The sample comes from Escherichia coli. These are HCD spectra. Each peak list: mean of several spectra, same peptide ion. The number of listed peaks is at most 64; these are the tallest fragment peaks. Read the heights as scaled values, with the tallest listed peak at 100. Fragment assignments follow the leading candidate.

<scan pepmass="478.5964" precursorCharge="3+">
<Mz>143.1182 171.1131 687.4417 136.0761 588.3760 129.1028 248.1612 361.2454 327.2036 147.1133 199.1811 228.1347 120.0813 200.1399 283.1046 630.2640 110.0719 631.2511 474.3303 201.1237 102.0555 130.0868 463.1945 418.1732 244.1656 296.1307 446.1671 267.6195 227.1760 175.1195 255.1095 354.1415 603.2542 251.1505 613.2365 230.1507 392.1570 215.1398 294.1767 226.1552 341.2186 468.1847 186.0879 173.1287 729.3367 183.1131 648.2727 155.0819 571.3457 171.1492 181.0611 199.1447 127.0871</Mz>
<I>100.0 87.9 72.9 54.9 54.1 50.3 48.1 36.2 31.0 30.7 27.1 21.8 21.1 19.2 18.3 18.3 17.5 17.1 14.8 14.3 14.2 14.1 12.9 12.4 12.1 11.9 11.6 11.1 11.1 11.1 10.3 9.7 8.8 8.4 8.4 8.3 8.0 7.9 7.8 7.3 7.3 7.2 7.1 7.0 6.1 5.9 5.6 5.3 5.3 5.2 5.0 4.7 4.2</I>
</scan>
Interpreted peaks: 147.1133: y1, 248.1612: y2, 361.2454: y3, 474.3303: y4, 588.3760: y5, 687.4417: y6, 392.1570: b4, 463.1945: b5, 648.2727: b8, 129.1028: y1-H2O, 130.0868: y1-NH3, 230.1507: y2-H2O, 571.3457: y5-NH3, 446.1671: b5-NH3, 630.2640: b8-H2O, 631.2511: b8-NH3, 729.3367: b9-H2O, 171.1492: int(VV-CO), 186.0879: int(AGG), 199.1447: int(VV), 199.1811: int(II-CO), 200.1399: int(NI-CO), 215.1398: int(IT), 227.1760: int(II), 228.1347: int(NI), 327.2036: int(VNI), 341.2186: int(NII), 136.0761: immonium Y
Putative peptide: YGNGAAGGVVNIITK [99%]
Modified residues: none
Chemical formula: C63H104N18O20
Intensity explained: 59%